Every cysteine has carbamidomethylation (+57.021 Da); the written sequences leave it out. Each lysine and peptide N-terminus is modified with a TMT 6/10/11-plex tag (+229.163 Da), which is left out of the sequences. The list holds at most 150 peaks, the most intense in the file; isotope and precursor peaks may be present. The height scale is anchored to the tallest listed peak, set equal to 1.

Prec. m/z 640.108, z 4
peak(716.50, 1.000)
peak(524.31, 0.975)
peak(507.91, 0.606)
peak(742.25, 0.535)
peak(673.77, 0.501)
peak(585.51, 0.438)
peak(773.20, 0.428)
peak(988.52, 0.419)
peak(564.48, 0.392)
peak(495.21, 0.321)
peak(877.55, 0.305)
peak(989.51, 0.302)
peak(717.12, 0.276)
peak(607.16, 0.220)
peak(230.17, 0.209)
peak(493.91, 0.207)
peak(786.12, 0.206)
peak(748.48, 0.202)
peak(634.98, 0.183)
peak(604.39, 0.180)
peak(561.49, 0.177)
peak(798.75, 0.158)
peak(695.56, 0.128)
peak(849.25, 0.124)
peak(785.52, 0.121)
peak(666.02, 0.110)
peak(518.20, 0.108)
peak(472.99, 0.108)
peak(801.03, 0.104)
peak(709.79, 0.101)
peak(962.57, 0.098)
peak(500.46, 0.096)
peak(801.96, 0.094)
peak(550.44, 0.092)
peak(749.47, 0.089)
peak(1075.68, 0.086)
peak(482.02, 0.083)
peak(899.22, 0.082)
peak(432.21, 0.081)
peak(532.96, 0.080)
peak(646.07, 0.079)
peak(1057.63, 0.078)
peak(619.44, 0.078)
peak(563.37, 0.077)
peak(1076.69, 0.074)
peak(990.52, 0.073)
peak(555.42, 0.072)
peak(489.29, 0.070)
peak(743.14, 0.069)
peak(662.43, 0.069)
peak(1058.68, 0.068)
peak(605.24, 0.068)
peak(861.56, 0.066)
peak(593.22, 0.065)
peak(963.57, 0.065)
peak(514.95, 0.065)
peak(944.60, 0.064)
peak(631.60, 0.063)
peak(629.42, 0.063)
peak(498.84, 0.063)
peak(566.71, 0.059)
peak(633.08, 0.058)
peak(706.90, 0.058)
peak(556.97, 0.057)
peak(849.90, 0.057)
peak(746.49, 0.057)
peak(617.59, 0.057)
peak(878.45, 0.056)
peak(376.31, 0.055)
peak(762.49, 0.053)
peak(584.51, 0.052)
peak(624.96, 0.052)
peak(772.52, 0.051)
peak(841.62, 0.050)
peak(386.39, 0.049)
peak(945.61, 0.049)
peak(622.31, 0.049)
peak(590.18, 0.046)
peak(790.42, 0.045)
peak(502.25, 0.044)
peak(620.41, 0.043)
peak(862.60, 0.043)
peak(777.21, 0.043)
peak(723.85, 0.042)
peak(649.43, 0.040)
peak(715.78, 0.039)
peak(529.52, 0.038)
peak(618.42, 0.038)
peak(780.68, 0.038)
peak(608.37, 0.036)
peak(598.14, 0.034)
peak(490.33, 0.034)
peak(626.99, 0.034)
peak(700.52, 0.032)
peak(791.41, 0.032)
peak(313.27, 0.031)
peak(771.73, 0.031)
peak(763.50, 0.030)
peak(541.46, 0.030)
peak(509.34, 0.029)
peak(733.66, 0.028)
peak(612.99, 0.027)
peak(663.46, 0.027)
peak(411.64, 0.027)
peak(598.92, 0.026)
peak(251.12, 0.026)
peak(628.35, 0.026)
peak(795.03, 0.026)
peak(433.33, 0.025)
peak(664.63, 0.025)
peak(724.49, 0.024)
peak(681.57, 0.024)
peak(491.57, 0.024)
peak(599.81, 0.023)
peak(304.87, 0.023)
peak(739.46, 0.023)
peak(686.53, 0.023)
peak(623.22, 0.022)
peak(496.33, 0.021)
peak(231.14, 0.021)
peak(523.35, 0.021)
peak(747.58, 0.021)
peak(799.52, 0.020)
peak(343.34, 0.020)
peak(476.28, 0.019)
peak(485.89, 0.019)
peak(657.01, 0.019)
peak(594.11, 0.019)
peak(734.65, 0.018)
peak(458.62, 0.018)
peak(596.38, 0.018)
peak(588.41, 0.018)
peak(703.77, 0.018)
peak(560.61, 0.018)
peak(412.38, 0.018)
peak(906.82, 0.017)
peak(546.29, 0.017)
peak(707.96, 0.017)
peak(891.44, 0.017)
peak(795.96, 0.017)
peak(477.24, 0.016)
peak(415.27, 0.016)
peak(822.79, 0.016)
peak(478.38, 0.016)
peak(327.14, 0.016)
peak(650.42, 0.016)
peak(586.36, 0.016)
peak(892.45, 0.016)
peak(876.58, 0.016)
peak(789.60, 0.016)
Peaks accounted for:
432.21	y3
433.33	y3 13C
482.02	b6 2+
495.21	y8 2+ or y10 3+
524.31	b9 3+
532.96	y11 3+
563.37	y4
604.39	y13 3+
607.16	b8 2+
619.44	b3
662.43	y5
663.46	y5 13C
666.02	b13 3+
673.77	y9 2+
709.79	b14 3+
742.25	y10 2+
748.48	b4
749.47	b4 13C
785.52	b9 2+
790.42	y6
798.75	y11 2+
849.25	y12 2+
861.56	b5
862.60	b5 13C
962.57	b6
963.57	b6 13C
988.52	y8
989.51	y8 13C
1075.68	b7
1076.69	b7 13C
Peptide candidates:
  IFEELTLHKPTQVMPCR (confidence 99%)
PTMs: only the fixed ones
Molecular formula: C109[13C]8H191N27[15N]2O30S2
Matched intensity: 38%
Cleavages seen: 11 of 16
Protein: Kelch-like ECH-associated protein 1 (KEAP1, Q14145)
Protein positions: 304-320
Protein's organism: Homo sapiens
Neutral mass: 2556.403 Da

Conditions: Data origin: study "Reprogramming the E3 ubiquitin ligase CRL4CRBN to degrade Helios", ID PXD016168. The sample material stems from Homo sapiens. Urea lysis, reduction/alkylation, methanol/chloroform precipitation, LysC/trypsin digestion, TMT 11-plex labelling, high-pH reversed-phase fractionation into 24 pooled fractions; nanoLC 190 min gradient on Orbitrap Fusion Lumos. For digestion, trypsin was used. Fragmentation was carried out by CID, with Orbitrap Fusion Lumos as the instrument. Fragment m/z values are accurate only to about 0.5.